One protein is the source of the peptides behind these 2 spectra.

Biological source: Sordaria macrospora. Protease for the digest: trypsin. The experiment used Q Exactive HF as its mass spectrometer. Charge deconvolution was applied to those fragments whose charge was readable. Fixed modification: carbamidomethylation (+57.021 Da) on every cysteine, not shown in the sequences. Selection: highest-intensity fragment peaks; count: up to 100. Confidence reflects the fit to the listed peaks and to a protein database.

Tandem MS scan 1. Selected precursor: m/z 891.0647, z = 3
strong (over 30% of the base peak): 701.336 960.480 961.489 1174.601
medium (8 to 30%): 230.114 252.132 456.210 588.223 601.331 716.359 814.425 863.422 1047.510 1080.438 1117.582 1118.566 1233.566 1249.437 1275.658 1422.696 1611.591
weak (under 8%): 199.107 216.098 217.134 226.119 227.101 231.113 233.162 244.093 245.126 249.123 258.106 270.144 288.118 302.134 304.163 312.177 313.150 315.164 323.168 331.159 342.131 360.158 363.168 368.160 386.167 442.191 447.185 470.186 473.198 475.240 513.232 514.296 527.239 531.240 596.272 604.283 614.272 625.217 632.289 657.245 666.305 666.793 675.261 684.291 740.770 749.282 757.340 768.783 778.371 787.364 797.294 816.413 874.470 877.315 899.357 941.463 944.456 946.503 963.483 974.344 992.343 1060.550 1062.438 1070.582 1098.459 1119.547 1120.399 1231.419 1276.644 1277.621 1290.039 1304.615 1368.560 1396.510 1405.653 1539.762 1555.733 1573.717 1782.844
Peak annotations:
m/z 304.163: y(2)
m/z 514.296: y(4)
m/z 601.331: y(5)
m/z 716.359: y(6)
m/z 863.422: y(7)
m/z 960.480: y(8)
m/z 1047.510: y(9)
m/z 1118.566: y(10)
m/z 1233.566: y(11)
m/z 1304.615: y(12)
m/z 1405.653: y(13)
m/z 230.114: b(2)
m/z 331.159: b(3)
m/z 531.240: b(5)
m/z 632.289: b(6)
m/z 1098.459: b(10)
m/z 1555.733: y(15)-H2O
m/z 778.371: y(15)-H2O^2
m/z 313.150: b(3)-H2O
m/z 442.191: b(4)-H2O
m/z 513.232: b(5)-H2O
m/z 614.272: b(6)-H2O
m/z 1080.438: b(10)-H2O
m/z 258.106: internal ADA
m/z 270.144: internal PAT
m/z 288.118: internal TAD
m/z 302.134: internal TEA
m/z 360.158: internal PFD
m/z 447.185: internal SPFD
m/z 456.210: internal PATAD
m/z 961.489: y(8) 13C
Top candidate: TQTEATTDSYPATADASPFDSPLER
Estimated confidence: very likely, 90%

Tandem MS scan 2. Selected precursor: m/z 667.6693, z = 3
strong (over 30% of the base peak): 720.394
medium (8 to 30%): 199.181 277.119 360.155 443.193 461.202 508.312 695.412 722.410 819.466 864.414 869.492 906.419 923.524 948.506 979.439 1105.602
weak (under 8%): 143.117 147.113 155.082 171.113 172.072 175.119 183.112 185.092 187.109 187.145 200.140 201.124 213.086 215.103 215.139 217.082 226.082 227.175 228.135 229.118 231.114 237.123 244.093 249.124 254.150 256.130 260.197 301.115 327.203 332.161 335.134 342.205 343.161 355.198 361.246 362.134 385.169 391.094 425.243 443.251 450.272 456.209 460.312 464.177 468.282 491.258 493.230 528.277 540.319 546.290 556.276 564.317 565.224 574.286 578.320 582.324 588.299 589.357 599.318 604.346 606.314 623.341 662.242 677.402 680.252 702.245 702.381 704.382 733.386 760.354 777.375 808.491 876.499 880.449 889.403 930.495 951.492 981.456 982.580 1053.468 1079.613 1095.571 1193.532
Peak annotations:
m/z 147.113: y(1)
m/z 260.197: y(2)
m/z 361.246: y(3)
m/z 508.312: y(4)
m/z 623.341: y(5)
m/z 720.394: y(6)
m/z 819.466: y(7)
m/z 948.506: y(8)
m/z 1095.571: y(9)
m/z 227.175: b(2)
m/z 342.205: b(3)
m/z 443.251: b(4)
m/z 606.314: b(5)
m/z 777.375: b(7)
m/z 906.419: b(8)
m/z 702.381: y(6)-H2O
m/z 930.495: y(8)-H2O
m/z 425.243: b(4)-H2O
m/z 588.299: b(5)-H2O
m/z 760.354: b(7)-NH3
m/z 889.403: b(8)-NH3
m/z 199.181: a(2)
m/z 578.320: a(5)
m/z 172.072: internal GN
m/z 185.092: internal PD-CO
m/z 187.145: internal TI-CO
m/z 201.124: internal ID-CO
m/z 213.086: internal PD
m/z 215.139: internal TI
m/z 217.082: internal DT
m/z 226.082: internal NE-H2O
m/z 229.118: internal ID
m/z 231.114: internal FT-H2O
m/z 244.093: internal NE
m/z 249.124: internal FT
m/z 277.119: internal EF
m/z 301.115: internal GNE
m/z 335.134: internal YGN
m/z 360.155: internal PDF
m/z 461.202: internal PDFT
m/z 464.177: internal YGNE
m/z 493.230: internal IDTY
m/z 574.286: internal PDFTI
Top candidate: LIDTYGNEFEVPDFTIK
Estimated confidence: near certain, 99%

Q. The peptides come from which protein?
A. Fatty acid desaturase domain-containing protein (SMACR_03650, A0A8S8ZWD9).

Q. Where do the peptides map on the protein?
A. TQTEATTDSYPATADASPFDSPLER (19-43), LIDTYGNEFEVPDFTIK (68-84).

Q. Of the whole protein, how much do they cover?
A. 9% of the protein: 42 of 481 residues.